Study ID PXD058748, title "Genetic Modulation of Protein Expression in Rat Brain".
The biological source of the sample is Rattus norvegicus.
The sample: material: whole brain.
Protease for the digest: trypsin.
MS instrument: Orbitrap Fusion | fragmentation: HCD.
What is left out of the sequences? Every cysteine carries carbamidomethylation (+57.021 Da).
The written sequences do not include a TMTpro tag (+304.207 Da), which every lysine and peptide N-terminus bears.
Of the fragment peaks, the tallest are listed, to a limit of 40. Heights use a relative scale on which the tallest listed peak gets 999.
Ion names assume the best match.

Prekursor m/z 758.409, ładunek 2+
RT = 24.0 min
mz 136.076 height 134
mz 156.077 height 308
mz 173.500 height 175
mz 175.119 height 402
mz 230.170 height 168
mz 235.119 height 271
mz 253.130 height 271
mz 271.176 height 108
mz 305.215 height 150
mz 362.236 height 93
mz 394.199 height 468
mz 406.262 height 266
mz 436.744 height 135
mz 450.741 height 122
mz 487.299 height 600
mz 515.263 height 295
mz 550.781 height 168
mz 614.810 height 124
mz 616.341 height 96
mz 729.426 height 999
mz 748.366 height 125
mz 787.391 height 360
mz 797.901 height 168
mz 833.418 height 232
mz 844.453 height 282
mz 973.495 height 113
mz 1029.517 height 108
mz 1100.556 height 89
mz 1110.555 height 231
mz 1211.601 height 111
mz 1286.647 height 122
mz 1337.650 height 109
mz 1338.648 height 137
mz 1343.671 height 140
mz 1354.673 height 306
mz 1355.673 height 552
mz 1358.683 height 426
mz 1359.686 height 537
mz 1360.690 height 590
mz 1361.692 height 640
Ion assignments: 175.12 y1 | 271.18 y2-NH3 | 305.22 cleaved tag | 406.26 b1 | 450.74 b5²⁺ | 487.30 y4 | 515.26 b6²⁺ | 550.78 b7²⁺ | 614.81 b8²⁺ | 616.34 y5 | 729.43 y6 | 787.39 b4 | 844.45 y7 | 973.50 y8 | 1029.52 b6 | 1100.56 b7 | 1110.56 y9
Ranking:
  THEDIEAQIR (prob. 0.99)
Elemental formula: C58[13C]7H107N17[15N]2O22; Calculated monoisotopic mass: 1514.8014 Da; Intensity explained: 42%; Bonds covered: 9 of 9; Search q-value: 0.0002; Measured neutral mass: 1514.803 Da